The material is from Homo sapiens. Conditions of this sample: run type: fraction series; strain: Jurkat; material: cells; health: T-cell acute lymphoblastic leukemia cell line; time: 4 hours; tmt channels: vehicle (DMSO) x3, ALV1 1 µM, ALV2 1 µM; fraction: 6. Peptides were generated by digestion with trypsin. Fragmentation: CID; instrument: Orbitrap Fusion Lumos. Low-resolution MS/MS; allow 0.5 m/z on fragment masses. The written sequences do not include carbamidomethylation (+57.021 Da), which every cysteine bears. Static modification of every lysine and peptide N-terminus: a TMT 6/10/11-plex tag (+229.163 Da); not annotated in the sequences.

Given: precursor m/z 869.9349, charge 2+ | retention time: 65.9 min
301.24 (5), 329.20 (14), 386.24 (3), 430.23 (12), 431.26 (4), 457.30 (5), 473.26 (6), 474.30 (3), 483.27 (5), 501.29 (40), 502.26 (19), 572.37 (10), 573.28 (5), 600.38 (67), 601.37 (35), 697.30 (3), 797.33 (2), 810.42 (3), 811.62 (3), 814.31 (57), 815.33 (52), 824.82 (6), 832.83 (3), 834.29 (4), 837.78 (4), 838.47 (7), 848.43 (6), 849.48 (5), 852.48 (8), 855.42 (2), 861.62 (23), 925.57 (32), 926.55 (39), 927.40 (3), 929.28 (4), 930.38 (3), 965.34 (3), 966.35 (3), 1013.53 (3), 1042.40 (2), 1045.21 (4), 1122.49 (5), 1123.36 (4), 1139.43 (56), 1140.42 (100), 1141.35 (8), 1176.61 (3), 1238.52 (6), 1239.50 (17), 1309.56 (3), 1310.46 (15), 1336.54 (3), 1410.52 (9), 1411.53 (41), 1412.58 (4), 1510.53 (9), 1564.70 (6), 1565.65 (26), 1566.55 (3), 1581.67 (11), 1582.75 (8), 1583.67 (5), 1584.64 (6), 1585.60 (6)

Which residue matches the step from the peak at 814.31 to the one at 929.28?
That is a gap of 114.97, so it matches aspartate (D) (residue mass 115.03).

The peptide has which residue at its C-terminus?
Arginine, symbol R.

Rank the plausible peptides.
- VTAVPLDSYCNDR, probability 99%

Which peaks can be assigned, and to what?
814.31 y_6; 929.28 y_7; 1042.40 y_8; 1139.43 y_9; 1238.52 y_10; 1309.56 y_11; 1410.52 y_12; 329.20 b_1; 430.23 b_2; 501.29 b_3; 600.38 b_4; 810.42 b_6; 925.57 b_7; 1564.70 b_12; 386.24 y_3-H2O; 797.33 y_6-NH3; 1122.49 y_9-NH3; 483.27 b_3-H2O; 301.24 a_1; 473.26 a_3; 572.37 a_4; 861.62 parent-NH3^2+; 431.26 b_2 iso1; 601.37 b_4 iso1; 930.38 y_7 iso1; 1123.36 y_9-NH3 iso1

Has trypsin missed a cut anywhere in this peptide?
No, none.